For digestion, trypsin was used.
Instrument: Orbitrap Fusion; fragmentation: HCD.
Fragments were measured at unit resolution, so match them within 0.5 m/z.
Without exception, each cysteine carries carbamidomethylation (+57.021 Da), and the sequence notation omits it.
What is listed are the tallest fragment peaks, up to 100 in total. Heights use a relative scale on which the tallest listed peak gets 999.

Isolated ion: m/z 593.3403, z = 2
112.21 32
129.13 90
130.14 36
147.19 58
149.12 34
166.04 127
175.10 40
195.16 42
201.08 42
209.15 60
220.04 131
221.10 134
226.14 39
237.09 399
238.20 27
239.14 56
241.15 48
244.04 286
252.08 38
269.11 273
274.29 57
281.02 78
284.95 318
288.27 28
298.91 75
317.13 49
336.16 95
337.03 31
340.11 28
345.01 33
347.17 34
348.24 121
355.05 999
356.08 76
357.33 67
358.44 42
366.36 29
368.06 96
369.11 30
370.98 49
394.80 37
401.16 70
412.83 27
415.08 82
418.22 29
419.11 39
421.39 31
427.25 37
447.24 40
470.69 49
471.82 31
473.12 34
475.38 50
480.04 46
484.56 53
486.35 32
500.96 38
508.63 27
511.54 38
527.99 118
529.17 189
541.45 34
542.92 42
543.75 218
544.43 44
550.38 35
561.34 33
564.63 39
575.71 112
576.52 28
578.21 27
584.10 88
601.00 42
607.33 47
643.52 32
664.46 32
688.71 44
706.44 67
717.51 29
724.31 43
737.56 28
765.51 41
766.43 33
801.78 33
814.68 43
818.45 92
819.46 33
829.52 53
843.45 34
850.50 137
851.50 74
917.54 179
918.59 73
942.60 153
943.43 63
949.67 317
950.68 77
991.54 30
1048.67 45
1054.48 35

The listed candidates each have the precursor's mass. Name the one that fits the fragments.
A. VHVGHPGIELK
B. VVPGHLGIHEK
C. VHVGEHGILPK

Select C (VHVGEHGILPK). Matched b and y ion counts: 7 for A, 4 for B and 16 for C.

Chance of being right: 0.98
Fragment annotation: 129.13 [y1-H2O] | 147.19 [y1] | 209.15 [a2] | 226.14 [y2-H2O] | 237.09 [b2] | 244.04 [y2] | 336.16 [b3] | 357.33 [y3] | 543.75 [y10++] | 584.10 [precursor-H2O++] | 664.46 [y6] | 829.52 [b8] | 850.50 [y8] | 851.50 [y8 isotope] | 942.60 [b9] | 943.43 [b9 isotope] | 949.67 [y9] | 950.68 [y9 isotope]